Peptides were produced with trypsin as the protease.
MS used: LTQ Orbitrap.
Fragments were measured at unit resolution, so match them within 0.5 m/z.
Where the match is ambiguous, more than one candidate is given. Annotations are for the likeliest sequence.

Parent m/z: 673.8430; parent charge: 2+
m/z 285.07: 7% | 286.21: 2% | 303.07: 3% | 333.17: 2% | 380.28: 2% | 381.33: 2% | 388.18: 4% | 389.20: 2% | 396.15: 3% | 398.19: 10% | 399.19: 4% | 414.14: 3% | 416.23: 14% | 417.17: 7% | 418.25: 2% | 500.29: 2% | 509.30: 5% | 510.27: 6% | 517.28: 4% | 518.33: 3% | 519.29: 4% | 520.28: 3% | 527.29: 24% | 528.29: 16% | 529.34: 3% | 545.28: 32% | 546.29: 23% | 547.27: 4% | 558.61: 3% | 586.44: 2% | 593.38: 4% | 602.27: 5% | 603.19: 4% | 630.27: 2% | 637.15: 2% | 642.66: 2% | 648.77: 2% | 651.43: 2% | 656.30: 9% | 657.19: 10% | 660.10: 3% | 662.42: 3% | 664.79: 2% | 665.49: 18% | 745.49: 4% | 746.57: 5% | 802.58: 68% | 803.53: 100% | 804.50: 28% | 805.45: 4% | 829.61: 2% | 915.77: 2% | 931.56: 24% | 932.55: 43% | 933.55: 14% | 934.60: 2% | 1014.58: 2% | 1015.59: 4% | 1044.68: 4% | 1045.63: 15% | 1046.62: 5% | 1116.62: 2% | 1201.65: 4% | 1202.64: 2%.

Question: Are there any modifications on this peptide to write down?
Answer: Yes, as follows: carbamidomethylation on E10.

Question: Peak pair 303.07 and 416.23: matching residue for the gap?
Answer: Subtraction gives 113.16, which matches the residue mass of leucine or isoleucine (L/I) (113.08).

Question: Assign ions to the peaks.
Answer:
333.17 → y3
519.29 → y4
802.58 → y7
931.56 → y8
1044.68 → y9
303.07 → b4
416.23 → b5
545.28 → b6
1014.58 → b10
285.07 → b4-18
398.19 → b5-18
527.29 → b6-18
388.18 → a5
517.28 → a6

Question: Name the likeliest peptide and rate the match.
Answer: SGSALEPSVE[Carbamidomethyl]SVK
Match probability: 90%
Alternative assignments: none

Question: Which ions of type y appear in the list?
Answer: y3, y4, y7, y8 and y9.

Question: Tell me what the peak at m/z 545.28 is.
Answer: At m/z 545.28 the ion is b6, which denotes the first 6 residues (SGSALE), charge 1+.